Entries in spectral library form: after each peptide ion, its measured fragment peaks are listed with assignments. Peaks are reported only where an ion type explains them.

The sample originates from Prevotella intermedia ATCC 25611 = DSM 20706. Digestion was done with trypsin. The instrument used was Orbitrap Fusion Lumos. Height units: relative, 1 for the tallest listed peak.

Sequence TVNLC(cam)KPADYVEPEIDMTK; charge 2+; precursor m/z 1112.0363
- 129.102,"0.19" [y1-H2O]
- 133.043,"0.11" [C(cam) immonium]
- 147.112,"0.10" [y1]
- 173.128,"0.20" [a2]
- 200.139,"0.14" [internal NL-CO]
- 201.123,"0.22" [b2]
- 227.102,"0.13" [internal EP]
- 228.134,"0.13" [internal NL]
- 248.160,"0.18" [y2]
- 274.122,"0.11" [internal LC(cam)]
- 284.124,"0.07" [internal PAD]
- 289.133,"0.50" [internal C(cam)K]
- 315.166,"0.80" [b3]
- 340.186,"0.08" [internal PEI]
- 379.201,"0.18" [y3]
- 388.164,"0.17" [internal NLC(cam)]
- 400.255,"0.14" [a4]
- 410.239,"0.04" [b4-H2O]
- 428.250,"0.27" [b4]
- 447.187,"0.12" [internal PADY]
- 455.213,"0.28" [internal VEPE]
- 494.227,"0.29" [y4]
- 546.256,"0.10" [internal PADYV]
- 570.269,"0.06" [b5-H2O]
- 571.255,"0.05" [b5-NH3]
- 586.253,"0.07" [internal PEIDM]
- 588.280,"0.10" [b5]
- 607.312,"0.19" [y5]
- 675.297,"0.21" [internal PADYVE]
- 687.302,"0.06" [internal PEIDMT]
- 716.376,"0.06" [b6]
- 815.394,"0.08" [y7-H2O]
- 833.406,"1.00" [y7]
- 944.438,"0.13" [y8-H2O]
- 962.447,"0.22" [y8]
- 999.491,"0.07" [b9]
- 1011.975,"0.06" [y17 2+]
- 1061.515,"0.11" [y9]
- 1162.551,"0.05" [b10]
- 1224.578,"0.17" [y10]
- 1261.616,"0.06" [b11]
- 1339.606,"0.05" [y11]
- 1390.662,"0.16" [b12]
- 1410.642,"0.07" [y12]
- 1489.686,"0.06" [y13-H2O]
- 1490.688,"0.07" [y13-H2O M+1]
- 1507.693,"0.79" [y13]
- 1635.787,"0.11" [y14]
- 1795.820,"0.06" [y15]
P(correct): 99%

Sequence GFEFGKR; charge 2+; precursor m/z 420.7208
- 84.044,"0.02" [E-H2O immonium]
- 84.080,"0.01" [K-NH3 immonium]
- 102.055,"0.07" [E immonium]
- 112.087,"0.01" [R-NH3 immonium]
- 120.080,"0.47" [F immonium]
- 158.092,"0.01" [y1-NH3]
- 175.119,"0.20" [y1]
- 177.102,"1.00" [a2]
- 186.123,"0.05" [internal GK]
- 205.097,"0.29" [b2]
- 249.123,"0.07" [internal FE-CO]
- 254.155,"0.04" [y4 2+]
- 259.107,"0.01" [internal FE-H2O]
- 277.118,"0.03" [internal FE]
- 286.187,"0.01" [y2-NH3]
- 303.214,"0.02" [y2]
- 309.671,"0.17" [y5-H2O 2+]
- 318.677,"0.02" [y5 2+]
- 334.139,"0.04" [b3]
- 343.209,"0.03" [y3-NH3]
- 360.235,"0.22" [y3]
- 392.211,"0.06" [y6 2+]
- 490.277,"0.05" [y4-NH3]
- 507.303,"0.53" [y4]
- 618.335,"0.10" [y5-H2O]
- 636.345,"0.57" [y5]
P(correct): 99%